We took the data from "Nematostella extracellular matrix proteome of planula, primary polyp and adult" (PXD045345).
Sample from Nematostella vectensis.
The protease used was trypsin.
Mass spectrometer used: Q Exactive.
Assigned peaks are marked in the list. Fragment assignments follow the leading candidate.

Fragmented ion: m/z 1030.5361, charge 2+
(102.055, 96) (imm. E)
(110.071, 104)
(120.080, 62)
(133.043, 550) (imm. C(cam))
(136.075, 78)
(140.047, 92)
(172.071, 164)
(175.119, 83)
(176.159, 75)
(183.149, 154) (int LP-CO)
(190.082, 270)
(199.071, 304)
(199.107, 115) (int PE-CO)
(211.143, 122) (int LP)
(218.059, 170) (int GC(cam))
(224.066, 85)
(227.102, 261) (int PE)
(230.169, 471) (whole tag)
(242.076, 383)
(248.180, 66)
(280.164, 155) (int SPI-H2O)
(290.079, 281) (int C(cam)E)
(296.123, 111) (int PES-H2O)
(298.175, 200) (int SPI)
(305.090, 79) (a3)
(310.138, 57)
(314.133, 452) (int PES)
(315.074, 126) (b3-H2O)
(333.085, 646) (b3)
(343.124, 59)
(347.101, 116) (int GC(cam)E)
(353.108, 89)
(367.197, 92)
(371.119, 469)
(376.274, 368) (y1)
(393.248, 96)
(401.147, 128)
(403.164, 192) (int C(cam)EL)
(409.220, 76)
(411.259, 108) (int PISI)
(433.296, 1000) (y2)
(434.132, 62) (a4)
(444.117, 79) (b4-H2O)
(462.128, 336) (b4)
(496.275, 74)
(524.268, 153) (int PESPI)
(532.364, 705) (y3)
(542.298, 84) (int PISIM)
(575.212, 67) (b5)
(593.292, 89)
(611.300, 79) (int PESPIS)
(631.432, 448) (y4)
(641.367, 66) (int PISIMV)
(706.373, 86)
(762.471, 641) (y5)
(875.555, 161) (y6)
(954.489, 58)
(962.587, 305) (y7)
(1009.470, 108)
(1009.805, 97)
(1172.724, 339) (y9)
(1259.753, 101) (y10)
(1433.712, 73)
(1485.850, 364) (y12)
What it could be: {"DGC(cam)ELPESPISIMVVGK(tmt)": "99%"}
Modified residues: carbamidomethylation on C3 and a TMT 6/10/11-plex tag on K17
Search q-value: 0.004